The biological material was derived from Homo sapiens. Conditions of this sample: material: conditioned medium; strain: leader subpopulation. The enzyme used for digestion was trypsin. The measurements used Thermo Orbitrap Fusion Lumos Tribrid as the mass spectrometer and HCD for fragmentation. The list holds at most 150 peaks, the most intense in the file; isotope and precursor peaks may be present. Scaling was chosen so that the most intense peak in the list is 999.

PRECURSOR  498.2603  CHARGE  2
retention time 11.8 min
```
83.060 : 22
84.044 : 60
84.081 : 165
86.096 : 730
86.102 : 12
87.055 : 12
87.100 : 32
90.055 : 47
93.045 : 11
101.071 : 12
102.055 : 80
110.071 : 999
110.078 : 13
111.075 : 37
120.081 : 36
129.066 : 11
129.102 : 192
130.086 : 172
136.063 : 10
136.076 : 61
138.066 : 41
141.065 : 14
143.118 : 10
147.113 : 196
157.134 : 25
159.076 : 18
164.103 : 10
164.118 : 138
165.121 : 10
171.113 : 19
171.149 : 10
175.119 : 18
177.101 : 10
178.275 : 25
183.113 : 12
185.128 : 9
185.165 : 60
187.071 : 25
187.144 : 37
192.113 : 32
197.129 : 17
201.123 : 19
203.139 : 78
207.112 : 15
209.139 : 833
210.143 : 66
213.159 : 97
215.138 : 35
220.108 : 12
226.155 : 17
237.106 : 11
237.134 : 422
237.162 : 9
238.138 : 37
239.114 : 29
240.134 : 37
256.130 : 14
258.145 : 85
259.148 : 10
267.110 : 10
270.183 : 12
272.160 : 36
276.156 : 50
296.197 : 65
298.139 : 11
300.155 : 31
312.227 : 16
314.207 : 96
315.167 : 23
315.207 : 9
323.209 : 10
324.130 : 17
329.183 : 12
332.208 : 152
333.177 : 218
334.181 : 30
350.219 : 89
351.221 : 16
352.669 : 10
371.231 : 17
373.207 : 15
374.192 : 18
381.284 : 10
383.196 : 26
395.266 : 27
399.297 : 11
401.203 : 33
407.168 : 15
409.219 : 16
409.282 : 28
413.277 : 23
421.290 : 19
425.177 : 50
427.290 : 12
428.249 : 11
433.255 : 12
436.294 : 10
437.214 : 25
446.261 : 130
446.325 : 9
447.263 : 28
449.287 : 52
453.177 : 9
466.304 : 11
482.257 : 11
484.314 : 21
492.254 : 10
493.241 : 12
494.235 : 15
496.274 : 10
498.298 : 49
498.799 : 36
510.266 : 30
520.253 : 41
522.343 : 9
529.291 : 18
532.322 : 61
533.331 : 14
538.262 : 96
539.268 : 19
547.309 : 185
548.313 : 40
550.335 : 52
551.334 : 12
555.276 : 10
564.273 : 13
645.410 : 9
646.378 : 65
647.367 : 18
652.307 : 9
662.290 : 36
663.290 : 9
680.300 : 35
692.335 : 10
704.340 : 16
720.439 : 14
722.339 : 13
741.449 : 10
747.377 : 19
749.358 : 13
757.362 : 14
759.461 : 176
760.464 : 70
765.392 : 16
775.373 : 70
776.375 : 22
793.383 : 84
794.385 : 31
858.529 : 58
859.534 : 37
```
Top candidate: IGEHTPSALA
Chance of being right: 85%
Lower-ranked matches: another sequence or form, 15%
Chemical formula: C43H70N12O15
Theoretical neutral mass: 994.5084 Da
Error: -2.3 ppm
Explained intensity: 32%
Protein match: Fructose-bisphosphate aldolase A (ALDOA, P04075)
Location: 154-163
Protein's organism: Homo sapiens
Neutral mass: 994.506 Da
Cleavage: one end was not made by the enzyme
Explained peaks: y1 90.055 | y2 203.139 | b2 171.113 | b3 300.155 | b4 437.214 | b5 538.262 | b8 793.383 | y2-H2O 185.128 | b5-H2O 520.253 | b7-H2O 704.340 | b7-H2O++ 352.669 | b8-H2O 775.373 | a2 143.118 | a3 272.160 | a4 409.219 | a5 510.266 | a8 765.392 | int(PSA) 256.130 | int(GEH) 324.130 | int(GEHT) 425.177 | immonium E-H2O 84.044 | immonium L/I 86.096 | immonium E 102.055 | immonium H 110.071 | immonium L/I M+1 87.100 | immonium H M+1 111.075 | b5 M+1 539.268 | b8-H2O M+1 776.375 | b8 M+1 794.385